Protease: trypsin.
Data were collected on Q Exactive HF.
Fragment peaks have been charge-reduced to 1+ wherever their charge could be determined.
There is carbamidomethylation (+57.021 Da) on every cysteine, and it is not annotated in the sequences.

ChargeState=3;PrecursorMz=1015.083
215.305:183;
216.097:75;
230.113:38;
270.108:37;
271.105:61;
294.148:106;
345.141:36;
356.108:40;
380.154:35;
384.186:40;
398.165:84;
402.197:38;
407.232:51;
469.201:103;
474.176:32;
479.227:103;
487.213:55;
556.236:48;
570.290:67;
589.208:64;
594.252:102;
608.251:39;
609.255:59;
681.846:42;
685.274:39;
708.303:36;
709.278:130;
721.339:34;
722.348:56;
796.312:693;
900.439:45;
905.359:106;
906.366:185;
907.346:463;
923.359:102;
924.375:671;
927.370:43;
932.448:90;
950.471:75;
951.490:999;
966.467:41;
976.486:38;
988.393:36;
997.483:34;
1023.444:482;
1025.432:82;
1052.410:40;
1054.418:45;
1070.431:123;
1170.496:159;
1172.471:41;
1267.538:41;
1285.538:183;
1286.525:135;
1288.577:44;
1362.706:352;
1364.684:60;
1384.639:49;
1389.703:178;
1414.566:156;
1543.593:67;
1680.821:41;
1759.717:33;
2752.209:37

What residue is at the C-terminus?
The residue is lysine (K).

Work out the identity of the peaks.
y4 = 479.227 | y5 +D = 594.252 | y6 +D = 709.278 | y7 +S = 796.312 | y8 +Q = 924.375 | y9 +V = 1023.444 | y10 +F = 1170.496 | y12 +ED = 1414.566 | y13 +E = 1543.593 | b5 = 487.213 | b9 = 923.359 | b10 +F = 1070.431 | b12 +SQ = 1285.538 | y8-17 = 907.346 | y18-17(2+) = 1052.410 | b3-18 = 270.108 | b4-18 = 398.165 | b5-18 = 469.201 | b6-18 = 556.236 | b7-18 = 685.274 | b9-18 = 905.359 | b9-17 = 906.366 | b12-18 = 1267.538 | int SQ = 216.097 | int TQ = 230.113 | int SQE = 345.141

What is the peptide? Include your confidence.
#1 EGTQASEGYFSQSQEEDFVQSDDCTAK (prob. 99%)